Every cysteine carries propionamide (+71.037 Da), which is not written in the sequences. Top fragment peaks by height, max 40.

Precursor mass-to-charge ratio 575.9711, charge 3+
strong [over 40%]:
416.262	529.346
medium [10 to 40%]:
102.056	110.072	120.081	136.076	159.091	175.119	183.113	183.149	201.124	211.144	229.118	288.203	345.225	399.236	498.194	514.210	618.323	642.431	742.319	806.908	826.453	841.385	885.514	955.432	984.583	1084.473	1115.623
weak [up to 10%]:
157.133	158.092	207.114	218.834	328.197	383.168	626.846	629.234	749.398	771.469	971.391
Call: LN(deam)GSTHMVNELIAGLR
Confidence: 99%
Alternative assignments: none close
Precursor mass error: +2.0 ppm | Share of listed intensity explained: 75% | Bond coverage: 13 of 15 | Order not fixed by the main ion series: G3-T5
Ions assigned: immonium E at 102.056; immonium H at 110.072; y1-NH3+ at 158.092; y1+ at 175.119; a2+ at 201.124; b2+ at 229.118; y2+ at 288.203; y3-NH3+ at 328.197; y3+ at 345.225; internal-GSTH at 383.168; y4-NH3+ at 399.236; y4+ at 416.262; y5+ at 529.346; y11++ at 626.846; y6+ at 642.431; b7+ at 742.319; y14++ at 749.398; y7+ at 771.469; y15++ at 806.908; b8+ at 841.385; y8+ at 885.514; b9+ at 955.432; y9+ at 984.583; b10+ at 1084.473; y10+ at 1115.623

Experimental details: Enzymatic digestion was performed using trypsin. Acquired on Q Exactive.